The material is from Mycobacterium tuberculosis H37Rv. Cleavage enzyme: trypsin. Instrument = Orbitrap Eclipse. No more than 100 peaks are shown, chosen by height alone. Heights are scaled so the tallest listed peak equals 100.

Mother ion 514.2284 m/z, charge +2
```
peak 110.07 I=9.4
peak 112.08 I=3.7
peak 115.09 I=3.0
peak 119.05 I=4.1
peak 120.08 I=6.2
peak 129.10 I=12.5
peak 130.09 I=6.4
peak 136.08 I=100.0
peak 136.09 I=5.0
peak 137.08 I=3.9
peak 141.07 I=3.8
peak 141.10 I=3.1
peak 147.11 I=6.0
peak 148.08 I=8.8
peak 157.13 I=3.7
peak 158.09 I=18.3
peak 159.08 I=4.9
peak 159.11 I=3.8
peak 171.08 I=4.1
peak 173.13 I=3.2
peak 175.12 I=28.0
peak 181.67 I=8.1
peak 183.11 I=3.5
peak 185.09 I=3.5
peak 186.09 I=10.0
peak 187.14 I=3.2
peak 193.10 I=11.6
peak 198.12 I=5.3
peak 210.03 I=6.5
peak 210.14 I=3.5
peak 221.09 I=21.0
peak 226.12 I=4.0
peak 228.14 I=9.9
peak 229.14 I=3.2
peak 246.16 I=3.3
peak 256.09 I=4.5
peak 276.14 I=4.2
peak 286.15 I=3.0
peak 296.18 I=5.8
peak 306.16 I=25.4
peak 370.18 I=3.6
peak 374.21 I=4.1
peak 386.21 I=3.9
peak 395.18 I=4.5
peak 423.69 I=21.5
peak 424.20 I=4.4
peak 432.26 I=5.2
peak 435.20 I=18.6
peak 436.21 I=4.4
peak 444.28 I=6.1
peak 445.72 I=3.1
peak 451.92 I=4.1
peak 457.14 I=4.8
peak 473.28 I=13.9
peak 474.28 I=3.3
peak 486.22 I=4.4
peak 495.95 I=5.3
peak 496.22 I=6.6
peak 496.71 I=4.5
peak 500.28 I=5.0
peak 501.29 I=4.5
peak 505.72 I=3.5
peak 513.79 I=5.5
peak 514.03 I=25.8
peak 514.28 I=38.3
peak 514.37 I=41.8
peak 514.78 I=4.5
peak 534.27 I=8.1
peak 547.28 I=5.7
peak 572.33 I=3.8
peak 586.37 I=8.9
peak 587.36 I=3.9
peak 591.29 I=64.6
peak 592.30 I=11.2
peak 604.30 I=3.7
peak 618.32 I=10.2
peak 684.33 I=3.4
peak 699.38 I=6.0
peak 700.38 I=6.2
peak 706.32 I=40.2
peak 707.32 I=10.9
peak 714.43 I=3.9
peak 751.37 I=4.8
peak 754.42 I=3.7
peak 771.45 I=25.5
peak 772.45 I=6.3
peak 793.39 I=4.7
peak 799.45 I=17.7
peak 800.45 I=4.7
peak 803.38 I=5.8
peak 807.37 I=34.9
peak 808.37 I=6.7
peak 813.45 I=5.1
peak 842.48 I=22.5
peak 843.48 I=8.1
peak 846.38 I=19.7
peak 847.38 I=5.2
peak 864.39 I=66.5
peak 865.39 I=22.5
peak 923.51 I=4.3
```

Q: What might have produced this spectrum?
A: YGTDGVEMR, almost certain, 99%

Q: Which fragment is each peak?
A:
* 136.08 = immonium Y
* 137.08 = immonium Y isotope
* 141.07 = int(GT-H2O)
* 158.09 = y1-NH3
* 159.08 = int(GT)
* 175.12 = y1
* 193.10 = a2
* 221.09 = b2
* 306.16 = y2
* 395.18 = y7-H2O(2+)
* 423.69 = y8-H2O(2+)
* 424.20 = y8-H2O(2+) isotope
* 435.20 = y3
* 436.21 = y3 isotope
* 505.72 = precursor-NH3(2+)
* 534.27 = y4
* 591.29 = y5
* 592.30 = y5 isotope
* 706.32 = y6
* 707.32 = y6 isotope
* 807.37 = y7
* 808.37 = y7 isotope
* 846.38 = y8-H2O
* 847.38 = y8-H2O isotope
* 864.39 = y8
* 865.39 = y8 isotope

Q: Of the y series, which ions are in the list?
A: y1, y2, y3, y4, y5, y6, y7 and y8.

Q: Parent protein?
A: Acyl-coenzyme A thioesterase THEM4 (Rv0356c, O06307), residues 105 to 113.

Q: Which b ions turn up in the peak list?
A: b2.

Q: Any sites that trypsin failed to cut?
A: It has none.